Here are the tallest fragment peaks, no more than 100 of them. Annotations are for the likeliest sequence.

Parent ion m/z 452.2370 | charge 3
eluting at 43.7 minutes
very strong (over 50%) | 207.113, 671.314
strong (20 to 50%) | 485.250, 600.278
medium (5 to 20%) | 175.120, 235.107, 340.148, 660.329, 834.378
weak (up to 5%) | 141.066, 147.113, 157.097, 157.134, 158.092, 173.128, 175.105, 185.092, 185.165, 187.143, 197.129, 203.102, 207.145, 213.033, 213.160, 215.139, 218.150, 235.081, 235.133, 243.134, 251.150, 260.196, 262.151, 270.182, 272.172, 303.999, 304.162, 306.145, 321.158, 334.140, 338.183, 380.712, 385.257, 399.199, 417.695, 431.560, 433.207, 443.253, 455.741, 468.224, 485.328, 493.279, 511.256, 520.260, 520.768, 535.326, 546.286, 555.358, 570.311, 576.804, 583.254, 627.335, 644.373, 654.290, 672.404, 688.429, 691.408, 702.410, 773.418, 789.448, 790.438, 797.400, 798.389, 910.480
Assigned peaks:
y1-NH3: 158.092
a2: 175.105
y1: 175.120
b2-H2O: 185.092
b2: 203.102
y2: 304.162
y6^2: 399.199
y3: 433.207
y7^2: 455.741
y8-H2O^2: 511.256
y8^2: 520.260
y4: 546.286
y9^2: 576.804
y10^2: 627.335
y5: 660.329
y6: 797.400
y7: 910.480
Proposed peptide: TTLEIHNIEER
Conf.: probable
Alternative assignments: none
Mods: none | Molecular formula: C57H95N17O21 | Precursor mass error: +0.2 ppm | Matched intensity: 12% | Bond coverage: 10 of 10 | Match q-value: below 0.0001 | Protein match: protein-tyrosine-phosphatase (PTPN9, F1N6W1) | Taxon: Bos taurus | Precursor neutral mass: 1353.689 Da | Residues the ladder does not order: none
Looks chimeric with: AYADFYR/2 at m/z 453.21, with b2 235.107, b3 306.145, y2 338.183, y3 485.250, y4 600.278, y5 671.314, y6 834.378

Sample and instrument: In terms of species, the sample is from Bos taurus. Experimental condition: material: hypothalamic arcuate nucleus. The digesting enzyme was trypsin. The spectra come from Q Exactive HF, and fragmentation was by HCD.